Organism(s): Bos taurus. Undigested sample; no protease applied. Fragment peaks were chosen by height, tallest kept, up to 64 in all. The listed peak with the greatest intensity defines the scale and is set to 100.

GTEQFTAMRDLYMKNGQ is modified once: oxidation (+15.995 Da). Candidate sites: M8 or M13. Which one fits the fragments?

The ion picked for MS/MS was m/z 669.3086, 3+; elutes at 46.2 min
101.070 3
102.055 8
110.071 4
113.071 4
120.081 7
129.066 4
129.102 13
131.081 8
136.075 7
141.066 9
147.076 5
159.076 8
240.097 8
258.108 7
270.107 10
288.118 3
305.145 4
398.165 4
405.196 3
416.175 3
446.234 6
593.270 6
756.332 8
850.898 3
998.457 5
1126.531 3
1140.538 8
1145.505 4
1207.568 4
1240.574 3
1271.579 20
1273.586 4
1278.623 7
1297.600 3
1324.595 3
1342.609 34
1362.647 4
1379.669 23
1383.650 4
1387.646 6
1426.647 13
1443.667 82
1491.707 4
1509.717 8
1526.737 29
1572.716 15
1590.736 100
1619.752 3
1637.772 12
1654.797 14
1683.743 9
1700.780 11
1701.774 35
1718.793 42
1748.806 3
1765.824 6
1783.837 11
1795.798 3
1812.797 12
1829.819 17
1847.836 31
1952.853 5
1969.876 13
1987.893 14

Localization to M13 is in line with y5 at 593.270, y6 at 756.332 and y9 at 1140.538; localization to M8 is not. GTEQFTAMRDLYM(ox)KNGQ, with M13 as the site.

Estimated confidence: near certain
Identified fragments:
| m/z | ion |
|---|---|
| 147.076 | y1 |
| 446.234 | y4 |
| 593.270 | y5 |
| 756.332 | y6 |
| 1140.538 | y9 |
| 1271.579 | y10 |
| 1342.609 | y11 |
| 1443.667 | y12 |
| 1590.736 | y13 |
| 1718.793 | y14 |
| 1847.836 | y15 |
| 159.076 | b2 |
| 288.118 | b3 |
| 416.175 | b4 |
| 129.066 | y1-H2O |
| 1278.623 | y11-CH4SO |
| 1379.669 | y12-CH4SO |
| 1426.647 | y12-NH3 |
| 1526.737 | y13-CH4SO |
| 1572.716 | y13-H2O |
| 1654.797 | y14-CH4SO |
| 1700.780 | y14-H2O |
| 1701.774 | y14-NH3 |
| 850.898 | y14-H2O²⁺ |
| 1783.837 | y15-CH4SO |
| 1829.819 | y15-H2O |
| 141.066 | b2-H2O |
| 270.107 | b3-H2O |
| 398.165 | b4-H2O |
| 131.081 | a2 |
| 240.097 | int. EQ-H2O |
| 258.108 | int. EQ |
| 101.070 | Imm-Q |
| 102.055 | Imm-E |
| 120.081 | Imm-F |
| 136.075 | Imm-Y |